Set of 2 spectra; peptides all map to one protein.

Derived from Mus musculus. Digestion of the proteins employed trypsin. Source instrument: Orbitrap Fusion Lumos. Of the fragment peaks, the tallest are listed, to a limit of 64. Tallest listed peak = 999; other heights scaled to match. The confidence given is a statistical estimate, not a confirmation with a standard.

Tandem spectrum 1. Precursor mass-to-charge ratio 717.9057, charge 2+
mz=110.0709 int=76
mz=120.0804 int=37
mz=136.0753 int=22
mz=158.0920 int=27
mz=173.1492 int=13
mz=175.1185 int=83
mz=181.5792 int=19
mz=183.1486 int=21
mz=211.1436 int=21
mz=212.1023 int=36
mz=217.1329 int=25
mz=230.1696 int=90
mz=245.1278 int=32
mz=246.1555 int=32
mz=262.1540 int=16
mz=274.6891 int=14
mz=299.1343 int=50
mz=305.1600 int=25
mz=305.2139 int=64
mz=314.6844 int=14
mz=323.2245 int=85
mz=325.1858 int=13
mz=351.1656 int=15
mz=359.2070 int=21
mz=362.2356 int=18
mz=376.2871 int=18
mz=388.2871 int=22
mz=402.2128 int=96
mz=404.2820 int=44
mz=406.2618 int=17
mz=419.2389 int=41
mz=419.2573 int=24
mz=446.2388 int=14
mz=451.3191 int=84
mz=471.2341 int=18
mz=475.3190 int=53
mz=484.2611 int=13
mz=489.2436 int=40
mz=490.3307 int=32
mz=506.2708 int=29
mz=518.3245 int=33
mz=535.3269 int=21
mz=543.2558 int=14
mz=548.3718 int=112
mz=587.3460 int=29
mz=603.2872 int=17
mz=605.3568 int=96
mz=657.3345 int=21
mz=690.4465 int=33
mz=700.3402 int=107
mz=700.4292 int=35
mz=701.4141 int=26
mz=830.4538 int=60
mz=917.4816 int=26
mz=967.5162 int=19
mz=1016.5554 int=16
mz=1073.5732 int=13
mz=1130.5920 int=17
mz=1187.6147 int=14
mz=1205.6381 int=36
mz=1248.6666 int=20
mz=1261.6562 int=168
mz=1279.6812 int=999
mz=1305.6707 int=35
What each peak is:
mz,ion
175.12,y(1)
419.24,y(3)
506.27,y(4)
830.45,y(7)
917.48,y(8)
1073.57,y(10)
362.24,b(1)
419.26,b(2)
518.32,b(3)
605.36,b(4)
158.09,y(1)-NH3
305.16,y(2)-NH3
402.21,y(3)-NH3
489.24,y(4)-NH3
603.29,y(5)-NH3
700.34,y(6)-NH3
587.35,b(4)-H2O
700.43,b(5)-H2O
490.33,a(3)
299.13,int. PNS
325.19,int. IPN
543.26,int. PNSPF
120.08,imm. F
305.21,whole tag
Rank 1: (+304.21)-GGVSIPNSPFR
How sure: confident, 99%

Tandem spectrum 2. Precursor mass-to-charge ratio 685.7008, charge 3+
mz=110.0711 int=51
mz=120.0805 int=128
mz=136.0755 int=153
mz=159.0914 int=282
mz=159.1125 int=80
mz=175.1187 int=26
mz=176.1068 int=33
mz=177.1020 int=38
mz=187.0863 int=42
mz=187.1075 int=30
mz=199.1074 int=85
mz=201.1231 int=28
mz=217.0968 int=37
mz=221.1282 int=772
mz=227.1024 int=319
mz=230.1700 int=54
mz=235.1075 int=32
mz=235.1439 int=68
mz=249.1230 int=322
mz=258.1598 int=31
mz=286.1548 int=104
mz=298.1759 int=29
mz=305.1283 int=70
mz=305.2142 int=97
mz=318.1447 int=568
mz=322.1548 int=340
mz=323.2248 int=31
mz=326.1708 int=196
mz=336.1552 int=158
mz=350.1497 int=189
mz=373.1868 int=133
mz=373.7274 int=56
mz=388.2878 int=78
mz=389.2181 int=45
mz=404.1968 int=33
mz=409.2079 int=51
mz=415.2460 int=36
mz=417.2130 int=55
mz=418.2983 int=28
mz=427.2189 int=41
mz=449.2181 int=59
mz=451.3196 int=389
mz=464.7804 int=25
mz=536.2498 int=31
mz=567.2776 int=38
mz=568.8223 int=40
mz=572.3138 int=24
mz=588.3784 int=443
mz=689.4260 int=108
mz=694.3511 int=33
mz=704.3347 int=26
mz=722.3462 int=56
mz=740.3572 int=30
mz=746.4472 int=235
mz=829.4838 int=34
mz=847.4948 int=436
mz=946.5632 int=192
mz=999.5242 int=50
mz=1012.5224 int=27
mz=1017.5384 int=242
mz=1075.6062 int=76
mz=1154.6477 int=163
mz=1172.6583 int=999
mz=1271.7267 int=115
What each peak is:
mz,ion
451.32,y(1)
588.38,y(2)
689.43,y(3)
746.45,y(4)
373.73,y(4)^2+
847.49,y(5)
946.56,y(6)
1075.61,y(7)
1172.66,y(8)
1271.73,y(9)
249.12,b(2)
336.16,b(3)
829.48,y(5)-H2O
415.25,y(5)-H2O^2+
464.78,y(6)-H2O^2+
1154.65,y(8)-H2O
318.14,b(3)-H2O
417.21,b(4)-H2O
221.13,a(2)
159.11,int. SV-CO
187.11,int. SV
199.11,int. PE-CO
201.12,int. VT
217.10,int. FS-H2O
227.10,int. PE
235.11,int. FS
258.16,int. VW-CO
286.15,int. VW
322.15,int. WY-CO
326.17,int. VPE
350.15,int. WY
373.19,int. SVW
427.22,int. PEVT
449.22,int. VWY
536.25,int. SVWY
110.07,imm. H
120.08,imm. F
136.08,imm. Y
159.09,imm. W
305.21,whole tag
Rank 1: TFSVWYVPEVTGTHK(+304.21)
How sure: confident, 99%

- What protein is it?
  Filamin-A (Flna, Q8BTM8).